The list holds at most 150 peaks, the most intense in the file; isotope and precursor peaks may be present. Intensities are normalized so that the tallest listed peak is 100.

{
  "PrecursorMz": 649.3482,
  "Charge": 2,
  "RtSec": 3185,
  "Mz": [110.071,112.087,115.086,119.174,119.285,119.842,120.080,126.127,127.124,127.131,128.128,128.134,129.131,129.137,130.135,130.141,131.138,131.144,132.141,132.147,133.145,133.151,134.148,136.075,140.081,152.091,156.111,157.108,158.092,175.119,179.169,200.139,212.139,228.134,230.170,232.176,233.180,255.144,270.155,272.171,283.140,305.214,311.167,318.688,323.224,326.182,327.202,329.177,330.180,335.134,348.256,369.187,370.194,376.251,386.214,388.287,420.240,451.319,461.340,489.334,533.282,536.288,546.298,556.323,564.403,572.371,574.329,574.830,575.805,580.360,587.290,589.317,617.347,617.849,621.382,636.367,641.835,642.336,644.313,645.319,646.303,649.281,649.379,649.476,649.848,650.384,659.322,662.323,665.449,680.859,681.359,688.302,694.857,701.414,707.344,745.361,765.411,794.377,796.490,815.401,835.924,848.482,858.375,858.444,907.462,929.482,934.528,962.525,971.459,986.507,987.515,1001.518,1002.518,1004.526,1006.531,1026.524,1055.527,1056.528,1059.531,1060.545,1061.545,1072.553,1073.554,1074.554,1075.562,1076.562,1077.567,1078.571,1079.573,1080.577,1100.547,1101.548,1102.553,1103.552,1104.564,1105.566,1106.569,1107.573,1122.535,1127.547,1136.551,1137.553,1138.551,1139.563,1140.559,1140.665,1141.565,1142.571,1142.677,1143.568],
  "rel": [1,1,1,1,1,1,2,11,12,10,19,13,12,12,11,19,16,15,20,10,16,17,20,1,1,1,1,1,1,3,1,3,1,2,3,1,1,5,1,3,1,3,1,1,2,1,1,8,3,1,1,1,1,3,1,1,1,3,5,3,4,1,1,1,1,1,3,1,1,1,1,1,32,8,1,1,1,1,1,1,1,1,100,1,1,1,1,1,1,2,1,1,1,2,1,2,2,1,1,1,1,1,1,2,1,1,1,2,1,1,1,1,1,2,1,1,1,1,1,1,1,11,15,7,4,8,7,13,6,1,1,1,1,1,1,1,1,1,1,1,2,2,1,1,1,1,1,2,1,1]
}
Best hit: (+304.21)-AIM(+15.99)EFNPR
Confidence in the match: confident
Modified residues: a TMTpro tag on the N-terminus and oxidation on M3
Elemental formula: C51[13C]7H93N13[15N]2O16S
Backbone bonds with an ion: 7 of 7
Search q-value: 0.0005
Source protein: Integrin alpha-M (ITGAM, P11215)
Protein's organism: Homo sapiens
Neutral mass: 1296.682 Da
Fragment assignments: 175.119 y1, 272.171 y2, 386.214 y3, 533.282 y4, 662.323 y5, 376.251 b1, 489.334 b2, 636.367 b3, 765.411 b4, 1026.524 b6, 157.108 y1-H2O, 158.092 y1-NH3, 255.144 y2-NH3, 369.187 y3-NH3, 644.313 y5-H2O, 745.361 y6-CH4SO, 858.444 y7-CH4SO, 572.371 b3-CH4SO, 701.414 b4-CH4SO, 848.482 b5-CH4SO, 962.525 b6-CH4SO, 348.256 a1, 461.340 a2, 617.347 prec-CH4SO^2, 112.087 R-NH3 immonium, 120.080 F immonium, 305.214 intact tag, 126.127 reporter, 127.124 reporter, 127.131 reporter, 128.128 reporter, 128.134 reporter, 129.131 reporter, 129.137 reporter, 130.135 reporter, 130.141 reporter, 131.138 reporter, 131.144 reporter, 132.141 reporter, 132.147 reporter, 133.145 reporter, 133.151 reporter, 134.148 reporter, 617.849 prec-CH4SO^2 isotope, 645.319 y5-H2O isotope

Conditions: Organism(s): Homo sapiens. enzyme=trypsin. Spectra from Orbitrap Exploris 480, fragmentation method HCD.